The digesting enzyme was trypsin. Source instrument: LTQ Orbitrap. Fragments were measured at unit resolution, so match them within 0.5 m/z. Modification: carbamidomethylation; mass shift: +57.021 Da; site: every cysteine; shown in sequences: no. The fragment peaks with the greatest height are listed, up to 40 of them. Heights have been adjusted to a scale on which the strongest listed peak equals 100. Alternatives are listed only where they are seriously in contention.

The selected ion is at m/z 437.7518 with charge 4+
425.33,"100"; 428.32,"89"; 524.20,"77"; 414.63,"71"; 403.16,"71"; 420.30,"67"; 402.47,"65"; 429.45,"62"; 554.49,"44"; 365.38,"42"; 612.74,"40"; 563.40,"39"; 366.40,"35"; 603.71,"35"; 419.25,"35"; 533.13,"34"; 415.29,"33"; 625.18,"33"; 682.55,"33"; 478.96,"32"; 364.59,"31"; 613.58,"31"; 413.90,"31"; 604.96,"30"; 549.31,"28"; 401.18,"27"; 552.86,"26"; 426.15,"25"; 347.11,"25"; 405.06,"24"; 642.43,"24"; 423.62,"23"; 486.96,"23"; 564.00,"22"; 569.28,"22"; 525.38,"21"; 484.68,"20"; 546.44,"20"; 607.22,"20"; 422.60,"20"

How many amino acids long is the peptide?
16 residues long.

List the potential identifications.
* KGEVEVKPNGSVVIHR | 99%

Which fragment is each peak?
425.33 (y3), 426.15 (y3 M+1), 524.20 (y4), 525.38 (y4 M+1), 563.40 (b11²⁺), 612.74 (b12²⁺), 642.43 (b6)

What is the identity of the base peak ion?
At m/z 425.33: y3, corresponding to the last 3 residues (IHR), charge 1+.